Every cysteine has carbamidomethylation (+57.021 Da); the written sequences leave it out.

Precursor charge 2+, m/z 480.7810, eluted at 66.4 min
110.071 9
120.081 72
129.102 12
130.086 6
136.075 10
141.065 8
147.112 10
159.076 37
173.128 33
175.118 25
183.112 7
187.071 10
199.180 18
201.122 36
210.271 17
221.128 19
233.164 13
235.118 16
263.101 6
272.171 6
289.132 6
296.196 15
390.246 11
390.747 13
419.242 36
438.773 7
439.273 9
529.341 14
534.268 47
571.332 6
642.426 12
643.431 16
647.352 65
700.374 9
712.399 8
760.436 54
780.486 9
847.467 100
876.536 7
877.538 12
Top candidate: ISIIDIMR, high, 99%
Modified residues: none
Monoisotopic mass: 959.5474 Da
Mass error: +0.1 ppm
Intensity explained: 51%
Bonds covered: 6 of 7
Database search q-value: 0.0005
From protein: Uncharacterized protein LOC116303554 (LOC116303554, A0A6P8IQ10)
Position in protein: 61-68
Residues whose order the peaks leave open: I6-M7
Peak labels:
  175.118 y1
  419.242 y3
  534.268 y4
  647.352 y5
  760.436 y6
  847.467 y7
  201.122 b2
  289.132 y2-NH3
  183.112 b2-H2O
  296.196 b3-H2O
  173.128 a2

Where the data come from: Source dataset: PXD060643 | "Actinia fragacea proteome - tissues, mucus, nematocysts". Sample organism: Actinia fragacea. Conditions of this sample: material: nematocysts; extract: SDT buffer protein extract, trypsin digest. Protease for the digest: trypsin. Recorded on Q Exactive HF.